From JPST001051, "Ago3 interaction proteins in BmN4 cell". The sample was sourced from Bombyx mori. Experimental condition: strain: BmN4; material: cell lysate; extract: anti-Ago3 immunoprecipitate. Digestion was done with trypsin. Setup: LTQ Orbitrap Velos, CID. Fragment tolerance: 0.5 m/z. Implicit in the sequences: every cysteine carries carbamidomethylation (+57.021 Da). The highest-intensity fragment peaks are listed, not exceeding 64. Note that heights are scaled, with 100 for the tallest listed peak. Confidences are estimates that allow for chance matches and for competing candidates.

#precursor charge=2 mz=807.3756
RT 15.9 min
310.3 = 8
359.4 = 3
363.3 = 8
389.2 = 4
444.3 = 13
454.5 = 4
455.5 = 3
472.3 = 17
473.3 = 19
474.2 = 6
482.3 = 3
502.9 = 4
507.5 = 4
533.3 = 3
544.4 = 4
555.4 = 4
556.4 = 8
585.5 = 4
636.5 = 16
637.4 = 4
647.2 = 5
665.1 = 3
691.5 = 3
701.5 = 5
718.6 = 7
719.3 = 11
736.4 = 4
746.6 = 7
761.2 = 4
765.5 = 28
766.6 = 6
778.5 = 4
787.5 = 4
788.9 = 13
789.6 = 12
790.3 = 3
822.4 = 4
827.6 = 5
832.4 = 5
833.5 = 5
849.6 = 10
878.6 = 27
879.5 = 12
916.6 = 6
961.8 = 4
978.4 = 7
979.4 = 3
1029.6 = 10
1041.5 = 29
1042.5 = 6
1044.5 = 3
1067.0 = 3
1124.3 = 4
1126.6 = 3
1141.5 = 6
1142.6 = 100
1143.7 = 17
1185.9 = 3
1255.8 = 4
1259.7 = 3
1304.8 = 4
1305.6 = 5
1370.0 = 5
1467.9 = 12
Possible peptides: {"DENITYIEYYYK": 0.99}
Modifications: none
Elemental formula: C76H104N14O25
Monoisotopic mass: 1612.7297 Da
Precursor error: +4.3 ppm
Backbone bonds with an ion: 10 of 11
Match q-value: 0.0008
Precursor neutral mass: 1612.737 Da
Order not fixed by the main ion series: D1-E2
Ion assignments:
mz,ion
310.3,y(2)
473.3,y(3)
636.5,y(4)
765.5,y(5)
878.6,y(6)
1041.5,y(7)
1142.6,y(8)
1255.8,y(9)
1370.0,y(10)
359.4,b(3)
472.3,b(4)
736.4,b(6)
849.6,b(7)
978.4,b(8)
1141.5,b(9)
1304.8,b(10)
1467.9,b(11)
555.4,b(5)-H2O
556.4,b(5)-NH3
719.3,b(6)-NH3
832.4,b(7)-NH3
444.3,a(4)
474.2,y(3) M+1
637.4,y(4) M+1
766.6,y(5) M+1
879.5,y(6) M+1
979.4,b(8) M+1
1042.5,y(7) M+1
1143.7,y(8) M+1